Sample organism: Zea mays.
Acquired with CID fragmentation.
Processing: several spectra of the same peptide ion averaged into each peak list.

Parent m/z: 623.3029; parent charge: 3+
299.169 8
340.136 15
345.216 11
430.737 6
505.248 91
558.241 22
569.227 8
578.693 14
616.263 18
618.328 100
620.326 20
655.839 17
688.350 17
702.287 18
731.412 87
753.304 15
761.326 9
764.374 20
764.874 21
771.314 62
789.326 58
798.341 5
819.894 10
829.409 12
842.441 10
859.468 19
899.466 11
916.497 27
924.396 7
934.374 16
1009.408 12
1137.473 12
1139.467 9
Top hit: AMHFAGSSYGQLIC[+57.0215]GLR (very strong)
PTMs: carbamidomethylation on C14
Monoisotopic mass: 1866.8869 Da
Explained intensity: 78%
Bonds covered: 10 of 16
Residues whose order the peaks leave open: A1-H3, F4-A5, G6-S7, G15-R17
Assigned peaks:
299.169 8 internal-GQL
340.136 15 b3
345.216 11 y3
430.737 6 ?
505.248 91 y4
558.241 22 b5
569.227 8 b11^2
578.693 14 ?
616.263 18 ?
618.328 100 y5
620.326 20 ?
655.839 17 ?
688.350 17 ?
702.287 18 b7
731.412 87 y6
753.304 15 ?
761.326 9 a8
764.374 20 ?
764.874 21 y14^2
771.314 62 b8-H2O
789.326 58 b8
798.341 5 ?
819.894 10 ?
829.409 12 ?
842.441 10 y7-NH3
859.468 19 y7
899.466 11 y8-NH3
916.497 27 y8
924.396 7 ?
934.374 16 b9-H2O
1009.408 12 b10
1137.473 12 b11
1139.467 9 ?